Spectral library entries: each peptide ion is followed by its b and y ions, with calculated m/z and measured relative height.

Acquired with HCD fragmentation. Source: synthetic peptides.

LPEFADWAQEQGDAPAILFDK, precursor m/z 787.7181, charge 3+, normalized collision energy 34
1058.494 [28%] <b9>
1046.552 [46%] <y10>
930.436 [38%] <b8>
874.503 [35%] <y8>
859.398 [25%] <b7>
803.466 [70%] <y7>
706.413 [28%] <y6>
673.319 [65%] <b6>
522.292 [56%] <y4>
409.208 [87%] <y3>
402.237 [33%] <y7²⁺>
340.187 [26%] <b3>
262.140 [40%] <y2>
211.144 [49%] <b2>
147.113 [100%] <y1>

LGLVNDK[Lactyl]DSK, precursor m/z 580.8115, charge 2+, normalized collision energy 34
1047.532 [11%] <y9>
1014.510 [4%] <b9>
990.510 [5%] <y8>
927.478 [24%] <b8>
877.426 [17%] <y7>
778.358 [24%] <y6>
664.315 [5%] <y5>
549.288 [6%] <y4>
349.172 [2%] <y3>
284.197 [9%] <b3>
234.145 [100%] <y2>
171.113 [12%] <b2>
147.113 [55%] <y1>

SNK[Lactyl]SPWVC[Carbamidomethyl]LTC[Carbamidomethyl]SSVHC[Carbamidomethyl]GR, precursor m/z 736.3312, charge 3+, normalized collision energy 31
1621.703 [3%] <y13>
1144.546 [2%] <b9>
1016.937 [1%] <b17²⁺>
908.411 [2%] <b15²⁺>
859.882 [3%] <y14²⁺>
772.362 [11%] <b6>
715.330 [1%] <y6>
668.781 [5%] <y11²⁺>
628.298 [21%] <y5>
572.776 [32%] <b9²⁺>
532.224 [2%] <y9²⁺>
529.230 [22%] <y4>
489.230 [15%] <b4>
402.198 [100%] <b3>
401.685 [16%] <y7²⁺>
232.140 [11%] <y2>
202.082 [21%] <b2>
175.119 [50%] <y1>

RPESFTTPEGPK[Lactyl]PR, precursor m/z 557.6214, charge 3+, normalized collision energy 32
1102.516 [3%] <b10>
1054.553 [1%] <y9>
1045.495 [5%] <b9>
953.505 [5%] <y8>
916.452 [1%] <b8>
852.457 [68%] <y7>
819.400 [56%] <b7>
755.405 [33%] <y6>
748.873 [1%] <b13²⁺>
718.352 [22%] <b6>
700.346 [35%] <b12²⁺>
626.362 [100%] <y5>
617.304 [21%] <b5>
569.341 [44%] <y4>
477.256 [12%] <y8²⁺>
472.288 [4%] <y3>
470.236 [12%] <b4>
458.730 [1%] <b8²⁺>
426.732 [93%] <y7²⁺>
410.203 [1%] <b7²⁺>
383.204 [14%] <b3>
359.680 [3%] <b6²⁺>
313.685 [29%] <y5²⁺>
285.174 [15%] <y4²⁺>
272.172 [27%] <y2>
254.161 [7%] <b2>
235.622 [1%] <b4²⁺>
175.119 [12%] <y1>

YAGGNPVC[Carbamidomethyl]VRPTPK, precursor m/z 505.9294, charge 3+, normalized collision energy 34
1053.587 [64%] <y9>
956.535 [27%] <y8>
857.466 [74%] <y7>
697.436 [16%] <y6>
676.859 [19%] <y13²⁺>
641.340 [37%] <y12²⁺>
612.830 [7%] <y11²⁺>
598.367 [16%] <y5>
584.319 [10%] <y10²⁺>
527.297 [100%] <y9²⁺>
478.771 [5%] <y8²⁺>
463.194 [4%] <b5>
442.266 [4%] <y4>
429.237 [6%] <y7²⁺>
345.213 [1%] <y3>
292.129 [4%] <b3>
244.166 [28%] <y2>
235.108 [31%] <b2>
147.113 [8%] <y1>

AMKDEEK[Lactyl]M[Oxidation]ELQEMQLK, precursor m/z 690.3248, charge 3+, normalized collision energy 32
1738.787 [1%] <y13>
1180.486 [15%] <b9>
1051.443 [17%] <b8>
1018.524 [27%] <y8>
933.945 [3%] <y14²⁺>
904.408 [33%] <b7>
889.481 [28%] <y7>
812.384 [1%] <y12²⁺>
776.397 [100%] <y6>
711.318 [7%] <b11²⁺>
704.292 [14%] <b6>
648.339 [44%] <y5>
647.289 [16%] <b10²⁺>
590.747 [2%] <b9²⁺>
583.283 [10%] <y9²⁺>
575.249 [22%] <b5>
526.225 [20%] <b8²⁺>
519.296 [28%] <y4>
452.708 [19%] <b7²⁺>
446.207 [16%] <b4>
445.244 [3%] <y7²⁺>
388.255 [22%] <y3>
260.197 [35%] <y2>
203.085 [23%] <b2>
147.113 [49%] <y1>

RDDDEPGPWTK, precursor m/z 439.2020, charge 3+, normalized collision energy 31
785.306 [2%] <b7>
685.367 [38%] <y6>
631.232 [64%] <b5>
588.314 [33%] <y5>
534.723 [1%] <b9²⁺>
531.293 [25%] <y4>
502.189 [100%] <b4>
465.222 [1%] <y8²⁺>
434.240 [4%] <y3>
407.708 [1%] <y7²⁺>
393.157 [2%] <b7²⁺>
387.162 [23%] <b3>
364.646 [1%] <b6²⁺>
343.187 [37%] <y6²⁺>
316.120 [1%] <b5²⁺>
294.661 [1%] <y5²⁺>
266.150 [17%] <y4²⁺>
251.598 [1%] <b4²⁺>
248.160 [14%] <y2>
147.113 [55%] <y1>

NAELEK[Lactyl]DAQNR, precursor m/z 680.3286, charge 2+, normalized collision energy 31
1174.570 [28%] <y9>
1045.527 [62%] <y8>
943.437 [2%] <b8>
932.443 [60%] <y7>
872.400 [2%] <b7>
803.401 [52%] <y6>
757.373 [1%] <b6>
603.284 [56%] <y5>
593.273 [3%] <b10²⁺>
557.257 [7%] <b5>
523.267 [10%] <y8²⁺>
488.258 [40%] <y4>
472.222 [1%] <b8²⁺>
466.725 [1%] <y7²⁺>
428.214 [14%] <b4>
417.220 [18%] <y3>
402.204 [6%] <y6²⁺>
315.130 [68%] <b3>
289.162 [17%] <y2>
186.087 [100%] <b2>
175.119 [32%] <y1>

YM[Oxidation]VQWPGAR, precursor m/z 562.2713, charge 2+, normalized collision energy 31
960.472 [3%] <y8>
813.437 [56%] <y7>
724.312 [3%] <b5>
714.368 [24%] <y6>
586.310 [23%] <y5>
538.233 [4%] <b4>
410.174 [8%] <b3>
400.230 [45%] <y4>
357.688 [1%] <y6²⁺>
311.106 [30%] <b2>
303.178 [7%] <y3>
200.619 [2%] <y4²⁺>
175.119 [100%] <y1>

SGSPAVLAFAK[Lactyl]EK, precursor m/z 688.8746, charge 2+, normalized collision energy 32
1232.688 [2%] <y11>
1145.656 [17%] <y10>
1048.604 [27%] <y9>
977.567 [54%] <y8>
901.478 [3%] <b10>
878.498 [100%] <y7>
830.441 [3%] <b9>
765.414 [77%] <y6>
694.377 [51%] <y5>
645.359 [2%] <y12²⁺>
612.335 [3%] <b7>
573.332 [33%] <y10²⁺>
547.309 [25%] <y4>
524.805 [1%] <y9²⁺>
499.251 [18%] <b6>
489.287 [1%] <y8²⁺>
476.271 [24%] <y3>
439.753 [1%] <y7²⁺>
400.183 [26%] <b5>
329.146 [4%] <b4>
276.155 [15%] <y2>
232.093 [14%] <b3>
147.113 [19%] <y1>
145.061 [18%] <b2>

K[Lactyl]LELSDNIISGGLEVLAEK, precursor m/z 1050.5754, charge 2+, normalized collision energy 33
1786.943 [7%] <y17>
1657.901 [9%] <y16>
1640.874 [2%] <b15>
1544.817 [23%] <y15>
1457.785 [10%] <y14>
1342.758 [11%] <y13>
1228.715 [10%] <y12>
1115.631 [54%] <y11>
1098.604 [4%] <b9>
1002.547 [62%] <y10>
985.520 [11%] <b8>
915.515 [27%] <y9>
872.436 [10%] <b7>
858.493 [10%] <y8>
829.454 [1%] <y16²⁺>
801.472 [7%] <y7>
771.406 [1%] <b14²⁺>
758.393 [5%] <b6>
688.388 [14%] <y6>
643.366 [3%] <b5>
559.345 [19%] <y5>
556.334 [13%] <b4>
460.277 [38%] <y4>
443.250 [100%] <b3>
347.193 [28%] <y3>
314.207 [66%] <b2>
276.155 [11%] <y2>
147.113 [10%] <y1>